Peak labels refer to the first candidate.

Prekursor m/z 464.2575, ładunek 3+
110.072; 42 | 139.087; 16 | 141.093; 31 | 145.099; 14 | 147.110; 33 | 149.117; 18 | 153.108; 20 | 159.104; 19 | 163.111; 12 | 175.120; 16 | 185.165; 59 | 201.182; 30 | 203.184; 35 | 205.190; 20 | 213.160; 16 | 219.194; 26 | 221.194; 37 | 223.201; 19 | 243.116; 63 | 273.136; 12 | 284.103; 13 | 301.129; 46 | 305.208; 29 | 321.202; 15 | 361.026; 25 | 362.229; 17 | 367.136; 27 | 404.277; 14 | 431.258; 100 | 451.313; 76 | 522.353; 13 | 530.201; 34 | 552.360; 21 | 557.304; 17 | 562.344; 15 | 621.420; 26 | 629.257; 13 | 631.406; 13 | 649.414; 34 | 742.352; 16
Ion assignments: 451.31 is y1; 552.36 is y2; 649.41 is y3; 213.16 is b2; 742.35 is b6; 631.41 is y3-H2O; 185.17 is a2; 367.14 is HND internal; 110.07 is imm(H); 305.21 is intact tag
Top hit: IVYHNDPTK(itraq8) (very high, 98%)
Modifications: an iTRAQ 8-plex tag on K9 | Molecular formula: C56[13C]7H99N16[15N]O18 | Theoretical neutral mass: 1389.7559 Da | Intensity explained: 30% | Cleavages seen: 4 of 8 | Neutral mass: 1389.751 Da

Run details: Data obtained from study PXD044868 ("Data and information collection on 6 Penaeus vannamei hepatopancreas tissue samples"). This sample is of Penaeus vannamei origin. Protease: trypsin. Mass spectrometer used: Q Exactive HF.